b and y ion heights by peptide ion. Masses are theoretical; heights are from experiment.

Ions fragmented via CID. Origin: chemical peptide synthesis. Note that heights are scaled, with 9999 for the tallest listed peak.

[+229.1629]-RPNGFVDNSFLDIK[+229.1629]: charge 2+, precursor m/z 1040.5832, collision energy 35
376.276, 1800 = y1
386.271, 600 = b1
489.360, 7797 = y2
508.280, 500 = b7^2+
565.301, 100 = b8^2+
597.367, 300 = b3
604.387, 1300 = y3
682.351, 200 = b10^2+
717.471, 500 = y4
796.407, 3999 = b12^2+
801.457, 200 = b5
847.951, 100 = y13^2+
852.949, 300 = b13^2+
864.539, 400 = y5
900.525, 600 = b6
951.571, 600 = y6
1015.552, 9999 = b7
1065.614, 6498 = y7
1129.595, 400 = b8
1180.641, 700 = y8
1216.627, 200 = b9
1279.710, 100 = y9
1363.696, 300 = b10
1476.780, 800 = b11
1483.799, 300 = y11
1591.807, 8100 = b12
1694.895, 1200 = y13
1704.891, 800 = b13

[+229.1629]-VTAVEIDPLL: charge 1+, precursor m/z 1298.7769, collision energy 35
430.286, 500 = b2
457.266, 200 = y4
501.323, 1300 = b3
600.392, 1999 = b4
729.434, 4499 = b5
842.518, 3000 = b6
957.545, 9999 = b7
1054.598, 500 = b8
1167.682, 1600 = b9

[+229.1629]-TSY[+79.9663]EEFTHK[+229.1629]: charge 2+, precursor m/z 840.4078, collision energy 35
331.218, 1200 = b1
376.276, 8900 = y1
418.250, 600 = b2
445.750, 200 = y5^2+
513.335, 5200 = y2
614.382, 3798 = y3
631.786, 1300 = y7^2+
652.773, 900 = b8^2+
661.280, 900 = b3
675.302, 700 = y8^2+
761.451, 9999 = y4
790.322, 3401 = b4
890.493, 2600 = y5
919.365, 3501 = b5
1019.536, 1600 = y6
1066.433, 2700 = b6
1167.481, 700 = b7
1262.566, 500 = y7
1304.540, 3300 = b8
1349.598, 1800 = y8

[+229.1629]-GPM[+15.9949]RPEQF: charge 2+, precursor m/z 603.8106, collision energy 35
457.242, 9999 = b6^2+
520.240, 5000 = y4
521.271, 7499 = b7^2+
531.280, 7499 = b3

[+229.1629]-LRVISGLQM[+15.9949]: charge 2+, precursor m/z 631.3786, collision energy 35
294.112, 300 = y2
343.254, 200 = b1
356.258, 100 = b4^2+
399.774, 200 = b5^2+
428.284, 200 = b6^2+
464.217, 200 = y4
484.826, 800 = b7^2+
499.355, 400 = b2
548.856, 9999 = b8^2+
551.249, 600 = y5
598.424, 1800 = b3
664.333, 100 = y6
711.508, 1100 = b4
763.402, 100 = y7
798.540, 400 = b5
855.561, 500 = b6
919.503, 200 = y8
968.645, 1999 = b7
1096.704, 1200 = b8

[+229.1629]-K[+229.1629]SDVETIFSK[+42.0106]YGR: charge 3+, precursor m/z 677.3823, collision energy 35
232.140, 100 = y2
294.218, 200 = b1^2+
337.734, 200 = b2^2+
395.204, 9999 = y3
400.208, 100 = y6^2+
444.781, 900 = b4^2+
509.303, 4199 = b5^2+
559.827, 4399 = b6^2+
565.309, 500 = y4
587.428, 200 = b1
616.369, 2600 = b7^2+
652.341, 1700 = y5
689.903, 1400 = b8^2+
733.419, 800 = b9^2+
789.487, 300 = b3
799.410, 3501 = y6
818.472, 200 = b10^2+
888.555, 200 = b4
900.003, 400 = b11^2+
912.494, 1100 = y7
928.514, 1000 = b12^2+
1013.541, 1500 = y8
1017.598, 300 = b5
1118.646, 200 = b6
1142.584, 700 = y9
1231.730, 200 = b7
1241.652, 2400 = y10
1443.711, 200 = y12
1465.830, 100 = b9

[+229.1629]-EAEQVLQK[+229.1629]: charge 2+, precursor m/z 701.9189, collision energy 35
358.747, 600 = y4^2+
359.213, 5200 = b1
376.276, 7699 = y1
422.776, 100 = y5^2+
430.250, 3100 = b2
487.298, 2199 = y6^2+
504.334, 7099 = y2
559.292, 9398 = b3
617.418, 9999 = y3
687.351, 7699 = b4
716.487, 5000 = y4
786.419, 9501 = b5
844.545, 7797 = y5
899.504, 7402 = b6
973.588, 4299 = y6
1027.562, 5800 = b7
1044.625, 7797 = y7

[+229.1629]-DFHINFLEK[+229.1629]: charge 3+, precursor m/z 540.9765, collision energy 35
315.166, 3300 = b3^2+
345.197, 1800 = b1
371.708, 2600 = b4^2+
376.276, 3601 = y1
383.239, 100 = y4^2+
428.729, 9101 = b5^2+
440.260, 300 = y5^2+
492.266, 900 = b2
496.803, 700 = y6^2+
502.264, 9501 = b6^2+
505.318, 9999 = y2
558.806, 4099 = b7^2+
565.332, 100 = y7^2+
618.402, 6000 = y3
623.327, 3300 = b8^2+
629.324, 5000 = b3
638.866, 2199 = y8^2+
742.409, 1500 = b4
765.471, 3300 = y4
856.451, 200 = b5
879.514, 2600 = y5
992.598, 200 = y6

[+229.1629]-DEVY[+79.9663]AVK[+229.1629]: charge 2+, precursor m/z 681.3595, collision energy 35
345.197, 9999 = b1
376.276, 8197 = y1
474.240, 6498 = b2
475.344, 3100 = y2
509.265, 300 = y6^2+
546.381, 2700 = y3
573.308, 2800 = b3
789.411, 3401 = y4
816.338, 1700 = b4
887.375, 2800 = b5
888.479, 6899 = y5
986.443, 6201 = b6
1017.522, 3200 = y6